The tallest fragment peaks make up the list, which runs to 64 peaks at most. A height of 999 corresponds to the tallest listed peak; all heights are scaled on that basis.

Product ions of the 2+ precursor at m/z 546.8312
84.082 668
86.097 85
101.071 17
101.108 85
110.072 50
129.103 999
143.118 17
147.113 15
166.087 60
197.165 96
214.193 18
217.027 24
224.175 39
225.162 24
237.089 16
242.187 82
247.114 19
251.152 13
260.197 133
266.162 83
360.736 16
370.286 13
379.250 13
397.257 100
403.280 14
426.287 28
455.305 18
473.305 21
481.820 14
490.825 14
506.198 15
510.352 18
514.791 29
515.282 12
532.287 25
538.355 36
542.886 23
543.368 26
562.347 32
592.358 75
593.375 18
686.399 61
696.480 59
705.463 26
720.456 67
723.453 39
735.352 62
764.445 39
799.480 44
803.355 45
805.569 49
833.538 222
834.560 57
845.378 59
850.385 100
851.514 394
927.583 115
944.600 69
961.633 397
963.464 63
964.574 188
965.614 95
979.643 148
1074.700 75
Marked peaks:
y1 +F	166.09
y6	764.45
y8 +LS	964.57
b2 +KL	242.19
b7	799.48
b8 +K	927.58
b2-H2O	224.18
b2-NH3	225.16
a1	101.11
a2	214.19
K-NH3 immonium	84.08
L/I immonium	86.10
Q immonium	101.07
Possible peptides:
#1 KLSSVRQKF (0.90)
Monoisotopic mass: 1091.6451 Da
Precursor mass error: +2.5 ppm
Matched intensity: 26%
Backbone bonds with an ion: 5 of 8
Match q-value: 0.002
Source protein: Transcriptional adapter 1 (TADA1, Q96BN2)
Protein's organism: Homo sapiens
Neutral mass: 1091.648 Da
Order taken from the database: S4-Q7

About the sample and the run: Sample source (organism): Homo sapiens. Conditions of this sample: extract: MHC class I immunoprecipitated peptides. Was there a digestion step? No, the peptides were measured without protease treatment. The mass spectrometer was orbitrap.